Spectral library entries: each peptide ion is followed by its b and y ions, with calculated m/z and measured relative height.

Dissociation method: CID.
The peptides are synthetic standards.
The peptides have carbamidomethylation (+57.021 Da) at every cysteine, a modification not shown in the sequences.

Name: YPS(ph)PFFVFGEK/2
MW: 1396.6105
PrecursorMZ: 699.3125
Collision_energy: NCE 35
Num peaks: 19
261.123 24 b2
276.155 1 y2
333.177 11 y3
428.122 37 b3
480.245 35 y4
485.755 14 y8(2+)
569.254 21 y9(2+)
579.314 27 y5
617.781 77 y10(2+)
672.243 19 b5
726.382 62 y6
819.311 4 b6
873.451 9 y7
918.380 5 b7
970.503 100 y8
1065.448 3 b8
1137.502 10 y9
1234.554 2 y10
1251.512 6 b10

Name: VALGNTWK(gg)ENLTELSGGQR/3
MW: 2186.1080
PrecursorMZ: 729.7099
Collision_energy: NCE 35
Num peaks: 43
284.197 7 b3
303.178 3 y2
309.172 1 y6(2+)
341.218 5 b4
360.199 14 y3
373.693 3 y7(2+)
417.220 89 y4
424.217 9 y8(2+)
455.261 9 b5
480.759 3 y9(2+)
492.767 3 b8(2+)
504.252 100 y5
537.781 5 y10(2+)
556.309 10 b6
557.288 5 b9(2+)
602.302 10 y11(2+)
614.309 8 b10(2+)
617.337 69 y6
670.852 35 b11(2+)
721.375 21 b12(2+)
723.371 5 y12(2+)
742.388 13 b7
746.379 45 y7
785.897 17 b13(2+)
816.410 20 y13(2+)
842.439 42 b14(2+)
847.427 61 y8
866.934 17 y14(2+)
885.955 60 b15(2+)
914.465 19 b16(2+)
923.956 18 y15(2+)
942.976 10 b17(2+)
952.466 24 y16(2+)
960.511 7 y9
984.526 10 b8
1007.005 7 b18(2+)
1009.008 48 y17(2+)
1044.527 6 y18(2+)
1074.554 6 y10
1113.569 6 b9
1203.596 2 y11
1227.612 3 b10
1340.696 3 b11

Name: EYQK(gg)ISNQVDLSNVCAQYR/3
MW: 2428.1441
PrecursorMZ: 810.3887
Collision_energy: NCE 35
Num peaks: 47
332.158 1 b4(2+)
338.182 12 y2
349.158 4 y5(2+)
398.692 3 y6(2+)
421.172 2 b3
432.217 1 b6(2+)
455.714 2 y7(2+)
466.241 10 y3
489.238 2 b7(2+)
499.230 6 y8(2+)
537.278 22 y4
553.267 6 b8(2+)
555.772 7 y9(2+)
602.801 4 b9(2+)
613.285 8 y10(2+)
660.315 15 b10(2+)
662.819 7 y11(2+)
663.310 11 b4
697.309 100 y5
716.857 11 b11(2+)
726.849 11 y12(2+)
760.373 14 b12(2+)
776.394 18 b5
783.870 20 y13(2+)
796.377 24 y6
817.394 3 b13(2+)
827.386 10 y14(2+)
863.426 6 b6
866.929 59 b14(2+)
883.928 11 y15(2+)
910.420 27 y7
946.944 11 b15(2+)
977.469 2 b7
982.463 5 b16(2+)
997.452 31 y8
1004.997 10 y16(2+)
1046.492 5 b17(2+)
1069.026 4 y17(2+)
1105.527 5 b8
1110.536 7 y9
1128.024 5 b18(2+)
1150.558 3 y18(2+)
1204.596 4 b9
1225.563 12 y10
1319.623 5 b10
1324.631 4 y11
1432.707 2 b11

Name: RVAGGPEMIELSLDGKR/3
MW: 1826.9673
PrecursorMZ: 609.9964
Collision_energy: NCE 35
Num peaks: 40
175.119 2 y1
294.677 2 y5(2+)
303.214 3 y2
327.214 3 b3
334.180 5 b7(2+)
338.193 7 y6(2+)
360.235 36 y3
384.235 2 b4
394.735 21 y7(2+)
399.700 32 b8(2+)
441.257 12 b5
456.242 18 b9(2+)
459.256 9 y8(2+)
475.262 35 y4
515.798 13 y9(2+)
520.763 33 b10(2+)
538.310 3 b6
577.305 19 b11(2+)
581.318 12 y10(2+)
588.346 56 y5
620.821 3 b12(2+)
667.352 53 b7
675.378 100 y6
677.363 4 b13(2+)
694.366 1 y12(2+)
734.877 3 b14(2+)
751.388 3 y14(2+)
763.388 2 b15(2+)
786.906 4 y15(2+)
788.462 63 y7
798.393 96 b8
827.435 4 b16(2+)
836.440 10 y16(2+)
911.477 31 b9
917.505 65 y8
1030.589 11 y9
1040.519 45 b10
1153.603 8 b11
1161.630 4 y10
1240.635 2 b12

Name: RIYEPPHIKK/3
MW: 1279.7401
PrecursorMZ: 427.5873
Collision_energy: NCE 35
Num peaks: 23
147.113 6 y1
194.650 1 y3(2+)
263.179 4 y4(2+)
270.192 2 b2
275.208 3 y2
281.653 2 b4(2+)
311.705 4 y5(2+)
330.179 2 b5(2+)
360.232 100 y6(2+)
378.706 3 b6(2+)
388.292 9 y3
433.256 15 b3
447.235 35 b7(2+)
503.777 18 b8(2+)
525.351 11 y4
562.298 97 b4
562.827 29 y9(2+)
567.825 58 b9(2+)
622.404 10 y5
659.351 6 b5
719.456 4 y6
893.463 3 b7
1006.547 1 b8

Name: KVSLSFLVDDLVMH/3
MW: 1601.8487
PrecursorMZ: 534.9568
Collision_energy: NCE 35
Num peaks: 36
156.077 2 y1
214.647 3 b4(2+)
228.171 3 b2
250.138 1 y4(2+)
258.163 2 b5(2+)
287.117 11 y2
307.652 3 y5(2+)
315.203 1 b3
331.697 1 b6(2+)
365.165 10 y6(2+)
386.186 40 y3
388.239 50 b7(2+)
414.700 32 y7(2+)
428.287 14 b4
437.773 54 b8(2+)
471.242 20 y8(2+)
495.287 27 b9(2+)
499.270 29 y4
515.319 31 b5
544.776 5 y9(2+)
552.800 10 b10(2+)
588.292 5 y10(2+)
609.342 39 b11(2+)
614.297 29 y5
644.834 7 y11(2+)
658.877 31 b12(2+)
662.387 34 b6
688.350 7 y12(2+)
724.397 13 b13(2+)
729.324 100 y6
737.884 3 y13(2+)
775.471 57 b7
828.392 33 y7
874.540 10 b8
941.476 2 y8
1104.594 3 b10

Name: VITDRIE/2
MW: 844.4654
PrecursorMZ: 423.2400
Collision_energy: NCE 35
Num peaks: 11
148.060 4 y1
213.160 29 b2
261.145 1 y2
314.207 3 b3
317.164 1 y5(2+)
417.246 3 y3
532.273 4 y4
585.336 2 b5
633.320 100 y5
698.420 8 b6
746.404 2 y6

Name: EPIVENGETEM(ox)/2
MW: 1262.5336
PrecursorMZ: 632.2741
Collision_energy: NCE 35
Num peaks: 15
295.096 11 y2
340.187 2 b3
396.144 25 y3
439.255 14 b4
525.186 7 y4
568.298 100 b5
582.208 16 y5
682.341 7 b6
696.250 25 y6
739.362 2 b7
825.293 14 y7
868.405 36 b8
924.362 11 y8
969.452 27 b9
1098.495 75 b10

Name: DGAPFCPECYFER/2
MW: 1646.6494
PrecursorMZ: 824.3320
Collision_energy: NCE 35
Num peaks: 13
451.230 2 y3
488.214 2 b5
580.729 1 y8(2+)
614.293 2 y4
648.245 7 b6
702.789 100 y10(2+)
738.308 6 y11(2+)
766.818 1 y12(2+)
774.324 2 y5
1000.419 23 y7
1160.450 10 y8
1307.518 1 y9
1404.571 4 y10